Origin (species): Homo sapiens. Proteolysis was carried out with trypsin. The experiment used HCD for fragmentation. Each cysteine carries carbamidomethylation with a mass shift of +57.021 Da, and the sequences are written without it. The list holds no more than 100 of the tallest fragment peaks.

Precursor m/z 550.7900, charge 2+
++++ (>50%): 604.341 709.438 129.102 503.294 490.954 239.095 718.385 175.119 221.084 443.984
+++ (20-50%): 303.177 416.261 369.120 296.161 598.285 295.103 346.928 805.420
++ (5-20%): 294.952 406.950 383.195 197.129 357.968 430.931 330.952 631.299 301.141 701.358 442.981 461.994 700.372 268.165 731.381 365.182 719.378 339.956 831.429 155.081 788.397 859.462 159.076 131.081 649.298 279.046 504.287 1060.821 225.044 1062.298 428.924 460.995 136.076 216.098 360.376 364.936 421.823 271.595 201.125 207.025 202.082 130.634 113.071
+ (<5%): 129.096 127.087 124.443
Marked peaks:
604.341  y5
503.294  y4
718.385  y6
175.119  y1
303.177  y2
416.261  y3
296.161  b3
598.285  b6
805.420  y7
383.195  b4
197.129  a2
701.358  y6-NH3
700.372  y6-H2O
268.165  a3
365.182  b4-H2O
788.397  y7-NH3
Putative peptide: (pyro)-QIASNTSLQR
Probability correct: 0.99
Chemical formula: C45H77N15O17; Monoisotopic mass: 1099.5622 Da; Share of listed intensity explained: 38%; Source protein: Mitogen-activated protein kinase kinase kinase 20 (MAP3K20, Q9NYL2); Location: 581-590; Protein's organism: Homo sapiens; Residues the ladder does not order: Q1-A3